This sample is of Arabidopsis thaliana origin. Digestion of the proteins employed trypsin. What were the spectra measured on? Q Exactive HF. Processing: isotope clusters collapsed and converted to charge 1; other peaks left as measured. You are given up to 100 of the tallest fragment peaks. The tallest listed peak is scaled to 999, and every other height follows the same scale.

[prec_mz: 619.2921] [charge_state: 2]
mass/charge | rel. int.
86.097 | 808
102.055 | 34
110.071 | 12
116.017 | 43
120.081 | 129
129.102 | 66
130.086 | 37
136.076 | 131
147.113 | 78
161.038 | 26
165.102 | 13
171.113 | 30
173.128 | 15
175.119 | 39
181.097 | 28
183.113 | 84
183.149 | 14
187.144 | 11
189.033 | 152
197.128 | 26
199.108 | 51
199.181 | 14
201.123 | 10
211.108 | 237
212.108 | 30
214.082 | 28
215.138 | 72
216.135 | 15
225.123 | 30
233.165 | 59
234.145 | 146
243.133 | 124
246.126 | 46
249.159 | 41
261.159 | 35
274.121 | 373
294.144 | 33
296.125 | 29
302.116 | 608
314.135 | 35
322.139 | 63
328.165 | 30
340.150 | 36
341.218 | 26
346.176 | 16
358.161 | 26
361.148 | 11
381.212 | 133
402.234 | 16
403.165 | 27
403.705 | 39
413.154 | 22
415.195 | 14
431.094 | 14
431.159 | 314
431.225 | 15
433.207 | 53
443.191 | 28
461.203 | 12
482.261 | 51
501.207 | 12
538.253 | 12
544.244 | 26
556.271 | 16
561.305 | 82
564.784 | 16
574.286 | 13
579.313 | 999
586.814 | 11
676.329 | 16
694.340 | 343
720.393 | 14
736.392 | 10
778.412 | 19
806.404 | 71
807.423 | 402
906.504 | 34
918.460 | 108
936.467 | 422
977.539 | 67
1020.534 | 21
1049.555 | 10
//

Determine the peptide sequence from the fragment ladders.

Charge 2+ and m/z 619.2921 put the neutral mass of the precursor at 1236.570 Da.

y series, C-terminal residue first, counted from water plus a proton (19.018):
y1 147.113: +128.095 = K
y2 234.145: +87.032 = S
y3 381.212: +147.067 = F
y4 482.261: +101.049 = T
y5 579.313: +97.052 = P
y6 694.340: +115.027 = D
y7 807.423: +113.083 = L/I
y8 936.467: +129.044 = E
y9 1049.555: +113.088 = L/I
Intact peptide (MH+) less the final y ion: 188.02 = C(+57.02) with the terminal +27.99

The b ladder begins at 1.007 (a proton) and is read from the N-terminus:
b1 189.033: +188.026 = C(+57.02) with the terminal +27.99
b2 302.116: +113.083 = L/I
b3 431.159: +129.043 = E
b4 544.244: +113.085 = L/I

Calculated mass 1236.570 Da; matched peptide [Formyl]-C[Carbamidomethyl]IELDPTFSK. Caveat: nothing in these steps tells L from I.

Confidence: fairly high
Annotation:
  86.097 L/I immonium
  102.055 E immonium
  120.081 F immonium
  129.102 y1-H2O
  130.086 y1-NH3
  147.113 y1
  161.038 a1
  171.113 internal PT-CO
  181.097 internal PT-H2O
  189.033 b1
  199.108 internal PT
  215.138 internal IE-CO
  216.135 y2-H2O
  225.123 internal IE-H2O
  234.145 y2
  243.133 internal IE
  274.121 a2
  296.125 internal DPT-H2O
  302.116 b2
  314.135 internal DPT
  328.165 internal PTF-H2O
  340.150 internal ELD-H2O
  346.176 internal PTF
  358.161 internal ELD
  381.212 y3
  403.165 a3
  431.159 b3
  433.207 internal PTFS
  461.203 internal DPTF
  482.261 y4
  544.244 b4
  561.305 y5-H2O
  579.313 y5
  676.329 y6-H2O
  694.340 y6
  807.423 y7
  918.460 y8-H2O
  936.467 y8
  1049.555 y9